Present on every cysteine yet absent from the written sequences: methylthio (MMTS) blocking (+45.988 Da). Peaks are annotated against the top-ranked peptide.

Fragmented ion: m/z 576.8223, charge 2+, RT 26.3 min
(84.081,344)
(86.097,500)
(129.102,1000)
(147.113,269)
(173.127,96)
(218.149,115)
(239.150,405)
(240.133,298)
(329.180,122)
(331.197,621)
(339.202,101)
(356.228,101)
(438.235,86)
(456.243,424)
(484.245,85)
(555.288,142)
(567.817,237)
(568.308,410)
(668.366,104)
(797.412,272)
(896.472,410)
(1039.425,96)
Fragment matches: {"147.11": "y1", "218.15": "y2", "484.25": "y4", "555.29": "y5", "668.37": "y6", "797.41": "y7", "896.47": "y8", "356.23": "b3", "129.10": "y1-H2O", "329.18": "y3-H2O", "239.15": "b2-H2O", "240.13": "b2-NH3", "339.20": "b3-NH3", "567.82": "precursor-H2O 2+", "568.31": "precursor-NH3 2+", "84.08": "imm(K-NH3)", "86.10": "imm(L/I)"}
Peptide candidates:
1. QKVELAHEAK - 99%
Modified residues: none
Chemical formula: C50H85N15O16
Monoisotopic mass: 1151.6299 Da
Intensity explained: 79%
Bond coverage: 7 of 9
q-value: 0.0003
From protein: ATP synthase subunit 4, mitochondrial (ATP4, P05626)
Observed mass: 1151.630 Da
Order not fixed by the main ion series: Q1-K2, H7-E8

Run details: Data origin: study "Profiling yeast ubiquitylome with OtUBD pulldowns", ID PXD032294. Sample source (organism): Saccharomyces cerevisiae. Sample details: material: whole cell lysate, affinity pulldown eluate; medium: YPD; time: mid-exponential phase. The protein sample was treated with trypsin for digestion. Spectra from Q Exactive.